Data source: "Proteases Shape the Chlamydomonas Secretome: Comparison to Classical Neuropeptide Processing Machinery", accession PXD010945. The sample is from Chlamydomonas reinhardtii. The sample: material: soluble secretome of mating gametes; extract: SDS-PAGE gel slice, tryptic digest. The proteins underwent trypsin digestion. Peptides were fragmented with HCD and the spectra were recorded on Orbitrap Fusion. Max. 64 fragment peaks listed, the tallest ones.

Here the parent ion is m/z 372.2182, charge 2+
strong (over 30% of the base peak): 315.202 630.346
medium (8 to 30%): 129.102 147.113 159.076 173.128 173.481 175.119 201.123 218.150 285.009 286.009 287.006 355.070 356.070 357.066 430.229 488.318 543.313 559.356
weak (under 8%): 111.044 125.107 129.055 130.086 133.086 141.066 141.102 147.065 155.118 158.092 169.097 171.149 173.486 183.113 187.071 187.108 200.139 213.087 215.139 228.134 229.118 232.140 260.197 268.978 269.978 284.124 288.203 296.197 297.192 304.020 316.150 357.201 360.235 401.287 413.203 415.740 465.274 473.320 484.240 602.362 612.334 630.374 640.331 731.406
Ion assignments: {"147.113": "y1", "218.150": "y2", "315.202": "y3", "430.229": "y4", "543.313": "y5", "630.346": "y6", "201.123": "b2", "129.102": "y1-18", "130.086": "y1-17", "200.139": "y2-18", "297.192": "y3-18", "413.203": "y4-17", "612.334": "y6-18", "183.113": "b2-18", "296.197": "b3-18", "173.128": "a2", "141.102": "PA-28 internal", "169.097": "PA internal", "213.087": "DP internal", "229.118": "LD internal", "284.124": "DPA internal", "316.150": "SLD internal"}
Peptide call: LSLDPAK (confidence 99%)
Error: -0.9 ppm | Intensity explained: 52% | Cleavages seen: 6 of 6 | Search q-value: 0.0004 | Protein match: Homoserine kinase (CHLRE_02g082250v5, A8I826) | Organism: Chlamydomonas reinhardtii | Precursor neutral mass: 742.422 Da